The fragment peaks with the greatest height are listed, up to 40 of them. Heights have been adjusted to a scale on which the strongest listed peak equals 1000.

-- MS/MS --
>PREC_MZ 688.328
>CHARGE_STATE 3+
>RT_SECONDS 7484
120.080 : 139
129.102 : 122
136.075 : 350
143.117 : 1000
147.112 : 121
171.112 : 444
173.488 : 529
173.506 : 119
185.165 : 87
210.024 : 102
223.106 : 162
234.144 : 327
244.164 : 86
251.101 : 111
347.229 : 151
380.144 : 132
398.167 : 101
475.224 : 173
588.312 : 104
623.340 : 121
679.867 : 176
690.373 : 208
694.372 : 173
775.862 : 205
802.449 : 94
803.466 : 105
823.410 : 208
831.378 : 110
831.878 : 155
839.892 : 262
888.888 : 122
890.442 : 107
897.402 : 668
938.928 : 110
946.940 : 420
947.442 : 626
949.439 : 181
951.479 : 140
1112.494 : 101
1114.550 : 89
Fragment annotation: no ion series assigned
Candidates: no reliable match

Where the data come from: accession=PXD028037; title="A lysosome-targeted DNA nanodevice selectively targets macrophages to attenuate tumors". Species: Mus musculus. Enzymatic digestion was performed using trypsin. Instrument used: Orbitrap Fusion Lumos. Fragmentation used: HCD.